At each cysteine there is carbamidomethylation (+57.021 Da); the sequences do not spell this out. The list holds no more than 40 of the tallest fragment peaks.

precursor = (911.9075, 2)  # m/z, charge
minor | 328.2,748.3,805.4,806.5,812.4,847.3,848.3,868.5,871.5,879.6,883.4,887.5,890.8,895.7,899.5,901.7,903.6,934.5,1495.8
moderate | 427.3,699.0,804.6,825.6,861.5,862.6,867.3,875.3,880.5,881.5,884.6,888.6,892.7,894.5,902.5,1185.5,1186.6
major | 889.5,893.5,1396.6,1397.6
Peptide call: TPEVPNPTEQYCMTR
Certainty: good
Other possibilities: nothing close
Intensity explained: 42%
Protein's organism: Chlamydomonas reinhardtii
Neutral mass: 1821.800 Da
Order not fixed by the main ion series: P2-E3, P5-N6, P7-R15
Matched peaks: b3 (328.2); b4 (427.3); y11++ (699.0); y12++ (748.3); y14++ (861.5); y9 (1185.5); y9 M+1 (1186.6); y11 (1396.6); y11 M+1 (1397.6); y12 (1495.8)

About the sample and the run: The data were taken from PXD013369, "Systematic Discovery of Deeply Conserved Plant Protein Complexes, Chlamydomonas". Sample source (organism): Chlamydomonas reinhardtii. The sample: run type: fraction series; material: whole cells; fraction: 50. enzyme=trypsin. Note that fragmentation was by CID. Fragment tolerance: 0.5 m/z.